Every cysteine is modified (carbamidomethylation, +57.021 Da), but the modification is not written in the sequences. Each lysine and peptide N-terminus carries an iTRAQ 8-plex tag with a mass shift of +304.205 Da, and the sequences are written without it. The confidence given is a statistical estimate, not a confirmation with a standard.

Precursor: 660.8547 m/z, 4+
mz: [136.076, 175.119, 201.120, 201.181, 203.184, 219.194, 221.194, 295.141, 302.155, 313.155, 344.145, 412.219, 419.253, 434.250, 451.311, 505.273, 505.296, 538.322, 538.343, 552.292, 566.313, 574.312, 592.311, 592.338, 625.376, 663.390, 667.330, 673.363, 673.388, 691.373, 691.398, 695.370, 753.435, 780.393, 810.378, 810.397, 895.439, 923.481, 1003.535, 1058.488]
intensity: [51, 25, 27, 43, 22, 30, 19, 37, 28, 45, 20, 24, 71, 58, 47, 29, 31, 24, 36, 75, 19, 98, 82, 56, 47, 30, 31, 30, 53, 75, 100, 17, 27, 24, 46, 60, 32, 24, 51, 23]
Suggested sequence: EASVPSQVLMGILEEGASSK
Chance of being right: 0.90
Formula: C100[13C]14H194N28[15N]2O38S | Explained intensity: 41% | Cleavages seen: 9 of 19 | Precursor neutral mass: 2639.390 Da | Order taken from the database: P5-Q7, V8-E15, G16-A17
Ion assignments: int. VPSQ = 412.219 | b_1 = 434.250 | y_1 = 451.311 | b_2 = 505.296 | y_2 = 538.343 | b_3-H2O = 574.312 | b_3 = 592.311 | y_3 = 625.376 | a_4 = 663.390 | b_4-H2O = 673.388 | b_4 = 691.398 | y_5 = 753.435 | b_7 = 1003.535

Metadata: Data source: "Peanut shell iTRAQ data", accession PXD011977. Organism(s): Arachis hypogaea. Experimental condition: run type: fraction series; material: shell; extract: high-pH reversed-phase peptide fraction; itraq channels: mixed treatment conditions. The protease used was trypsin. These spectra were measured on TripleTOF 5600.